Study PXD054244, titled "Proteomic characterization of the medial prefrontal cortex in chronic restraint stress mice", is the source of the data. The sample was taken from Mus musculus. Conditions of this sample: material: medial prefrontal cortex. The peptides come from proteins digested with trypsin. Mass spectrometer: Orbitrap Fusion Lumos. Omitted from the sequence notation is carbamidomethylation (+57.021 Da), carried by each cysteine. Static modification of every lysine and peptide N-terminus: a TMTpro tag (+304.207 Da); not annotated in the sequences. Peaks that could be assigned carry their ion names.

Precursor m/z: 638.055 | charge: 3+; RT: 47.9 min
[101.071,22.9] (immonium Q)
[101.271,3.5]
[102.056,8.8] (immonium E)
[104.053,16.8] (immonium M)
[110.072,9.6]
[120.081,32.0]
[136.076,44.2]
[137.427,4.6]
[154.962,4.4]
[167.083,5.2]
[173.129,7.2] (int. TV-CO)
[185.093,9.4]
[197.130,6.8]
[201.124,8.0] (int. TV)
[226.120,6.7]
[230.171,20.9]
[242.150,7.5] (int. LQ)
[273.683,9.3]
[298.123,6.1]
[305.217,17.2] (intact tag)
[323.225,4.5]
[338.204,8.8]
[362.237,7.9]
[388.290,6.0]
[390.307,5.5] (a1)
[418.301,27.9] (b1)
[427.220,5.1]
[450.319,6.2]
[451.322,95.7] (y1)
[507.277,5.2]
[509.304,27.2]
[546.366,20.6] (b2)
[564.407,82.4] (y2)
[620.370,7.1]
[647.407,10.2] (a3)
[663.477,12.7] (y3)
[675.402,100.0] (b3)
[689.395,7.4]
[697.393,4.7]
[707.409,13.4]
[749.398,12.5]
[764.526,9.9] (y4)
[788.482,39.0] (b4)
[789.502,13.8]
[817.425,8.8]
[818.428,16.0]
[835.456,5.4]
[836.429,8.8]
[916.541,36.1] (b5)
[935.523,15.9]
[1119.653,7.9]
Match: IQELQMTTVLK 0.99
Mods: only the fixed ones
Formula: C73[13C]14H152N16[15N]4O24S
Calculated monoisotopic mass: 1911.1360 Da
Share of listed intensity explained: 60%
Backbone bonds with an ion: 9 of 10
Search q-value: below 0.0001
Protein: Threonine synthase-like 2 (Thnsl2, Q80W22)
Position in protein: 173-183
Precursor neutral mass: 1911.143 Da